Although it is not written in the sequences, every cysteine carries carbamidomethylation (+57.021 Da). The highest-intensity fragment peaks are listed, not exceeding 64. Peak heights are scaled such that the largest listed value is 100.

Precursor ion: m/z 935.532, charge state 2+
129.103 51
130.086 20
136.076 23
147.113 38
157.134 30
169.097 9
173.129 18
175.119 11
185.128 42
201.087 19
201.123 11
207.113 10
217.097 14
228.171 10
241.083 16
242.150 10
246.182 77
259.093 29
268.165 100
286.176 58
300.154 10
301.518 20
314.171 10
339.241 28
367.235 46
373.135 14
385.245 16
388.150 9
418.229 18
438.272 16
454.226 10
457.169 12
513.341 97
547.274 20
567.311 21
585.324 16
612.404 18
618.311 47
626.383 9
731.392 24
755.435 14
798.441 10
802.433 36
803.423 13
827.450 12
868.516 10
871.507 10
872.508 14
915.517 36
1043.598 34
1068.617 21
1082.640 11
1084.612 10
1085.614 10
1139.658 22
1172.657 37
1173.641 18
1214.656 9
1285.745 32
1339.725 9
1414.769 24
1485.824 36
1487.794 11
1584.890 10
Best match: ALTVAELEKLAIAEGDVK
Conf.: 99%
Calculated monoisotopic mass: 1869.0459 Da; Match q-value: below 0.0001; Order taken from the database: A1-L2
Fragment assignments: 129.103 is y_1-H2O; 130.086 is y_1-NH3; 147.113 is y_1; 157.134 is a_2; 173.129 is internal-TV-CO; 185.128 is b_2; 201.087 is internal-AE; 201.123 is internal-TV; 228.171 is y_2-H2O; 246.182 is y_2; 268.165 is b_3-H2O; 286.176 is b_3; 300.154 is internal-VAE; 314.171 is internal-AEL; 367.235 is b_4-H2O; 373.135 is internal-AEGD; 385.245 is b_4; 418.229 is y_4; 438.272 is b_5-H2O; 547.274 is y_5; 567.311 is b_6-H2O; 585.324 is b_6; 618.311 is y_6; 731.392 is y_7; 755.435 is b_15²⁺; 802.433 is y_8; 827.450 is b_8; 915.517 is y_9; 1043.598 is y_10; 1068.617 is b_10; 1139.658 is b_11; 1172.657 is y_11; 1285.745 is y_12; 1414.769 is y_13; 1485.824 is y_14; 1584.890 is y_15

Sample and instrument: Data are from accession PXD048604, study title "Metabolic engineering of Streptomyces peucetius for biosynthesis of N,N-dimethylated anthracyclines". Source species: Streptomyces peucetius subsp. caesius. Digested with trypsin. Precursors were fragmented using HCD; instrument: Q Exactive HF.